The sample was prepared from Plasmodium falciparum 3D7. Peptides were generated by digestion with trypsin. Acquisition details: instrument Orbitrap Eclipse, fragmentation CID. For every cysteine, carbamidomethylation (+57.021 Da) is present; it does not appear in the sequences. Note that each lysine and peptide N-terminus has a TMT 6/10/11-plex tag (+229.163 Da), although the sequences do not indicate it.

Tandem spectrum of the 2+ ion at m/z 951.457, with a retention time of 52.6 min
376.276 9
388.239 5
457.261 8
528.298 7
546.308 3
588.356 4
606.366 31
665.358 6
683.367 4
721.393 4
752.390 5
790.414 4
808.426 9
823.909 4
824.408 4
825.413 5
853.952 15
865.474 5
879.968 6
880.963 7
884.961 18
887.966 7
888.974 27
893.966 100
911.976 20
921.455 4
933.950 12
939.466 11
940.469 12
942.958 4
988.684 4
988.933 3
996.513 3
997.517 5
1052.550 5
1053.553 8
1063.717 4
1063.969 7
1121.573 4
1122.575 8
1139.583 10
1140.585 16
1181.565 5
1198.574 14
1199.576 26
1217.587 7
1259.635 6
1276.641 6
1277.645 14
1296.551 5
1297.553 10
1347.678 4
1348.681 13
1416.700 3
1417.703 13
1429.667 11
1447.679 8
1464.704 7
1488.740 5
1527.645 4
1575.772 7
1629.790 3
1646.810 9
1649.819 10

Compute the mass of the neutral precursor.
Mass (neutral) 1900.899 Da, computed as (m/z − 1.00728) × 2.

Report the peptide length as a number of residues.
It has 13 residues.

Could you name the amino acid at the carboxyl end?
Lysine, i.e. K.

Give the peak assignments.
[(376.276, "y1"), (606.366, "y3"), (721.393, "y4"), (808.426, "y5"), (939.466, "y6"), (1052.550, "y7"), (1139.583, "y8"), (1276.641, "y9"), (1347.678, "y10"), (388.239, "b2"), (1296.551, "b10"), (588.356, "y3-H2O"), (790.414, "y5-H2O"), (921.455, "y6-H2O"), (1121.573, "y8-H2O"), (1416.700, "y11-H3PO4"), (457.261, "b3-H3PO4"), (528.298, "b4-H3PO4"), (665.358, "b5-H3PO4"), (752.390, "b6-H3PO4"), (865.474, "b7-H3PO4"), (996.513, "b8-H3PO4"), (1198.574, "b10-H3PO4"), (940.469, "y6 M+1")]

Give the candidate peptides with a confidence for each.
SAS[Phospho]AHSIMSDTEK [85%] / SASAHS[Phospho]IMSDTEK [10%]
Too few site-determining ions to place the modification firmly.

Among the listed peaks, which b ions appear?
b2 and b10.

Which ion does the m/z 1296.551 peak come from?
Peak at m/z 1296.551, assigned b10: the first 10 residues (SASAHSIMSD), charge 1+.

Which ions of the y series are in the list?
y1, y3, y4, y5, y6, y7, y8, y9 and y10.